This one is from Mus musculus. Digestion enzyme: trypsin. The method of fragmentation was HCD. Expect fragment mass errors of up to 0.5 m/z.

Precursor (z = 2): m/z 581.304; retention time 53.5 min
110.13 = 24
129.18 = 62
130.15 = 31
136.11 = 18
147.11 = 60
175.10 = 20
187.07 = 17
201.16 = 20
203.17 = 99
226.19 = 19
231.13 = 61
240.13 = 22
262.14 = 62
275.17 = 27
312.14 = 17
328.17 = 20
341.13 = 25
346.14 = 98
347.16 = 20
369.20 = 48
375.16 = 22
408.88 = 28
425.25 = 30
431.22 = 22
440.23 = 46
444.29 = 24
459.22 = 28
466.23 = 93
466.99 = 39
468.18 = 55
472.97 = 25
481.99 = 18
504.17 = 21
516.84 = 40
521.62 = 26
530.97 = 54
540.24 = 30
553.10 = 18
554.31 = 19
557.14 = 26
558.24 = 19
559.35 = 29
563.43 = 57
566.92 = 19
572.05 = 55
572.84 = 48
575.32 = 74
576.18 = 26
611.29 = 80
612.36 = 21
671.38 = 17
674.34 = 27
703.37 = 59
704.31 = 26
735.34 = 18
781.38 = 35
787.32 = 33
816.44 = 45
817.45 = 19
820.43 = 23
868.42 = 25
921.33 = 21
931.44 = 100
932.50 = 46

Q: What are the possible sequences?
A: TEDLKAEIDK
Assignment confidence: firm

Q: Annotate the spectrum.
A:
- y1-H2O+, 129.18
- y1+, 147.11
- a2+, 203.17
- b2+, 231.13
- y2+, 262.14
- b3-H2O+, 328.17
- b3+, 346.14
- y3+, 375.16
- y7++, 408.88
- a4+, 431.22
- b4+, 459.22
- y8++, 466.23
- y4+, 504.17
- y9++, 530.97
- a5+, 559.35
- parent-H2O++, 572.05
- y5+, 575.32
- y5+ isotope, 576.18
- y6+, 703.37
- y6+ isotope, 704.31
- b7+, 787.32
- y7+, 816.44
- y7+ isotope, 817.45
- y8+, 931.44
- y8+ isotope, 932.50

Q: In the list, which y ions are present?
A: y1, y2, y3, y4, y5, y6, y7, y8 and y9.

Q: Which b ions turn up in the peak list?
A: b2, b3, b4 and b7.

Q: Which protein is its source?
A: Inhibitor of growth protein 4 (Ing4, Q8C0D7), residues 35 to 44.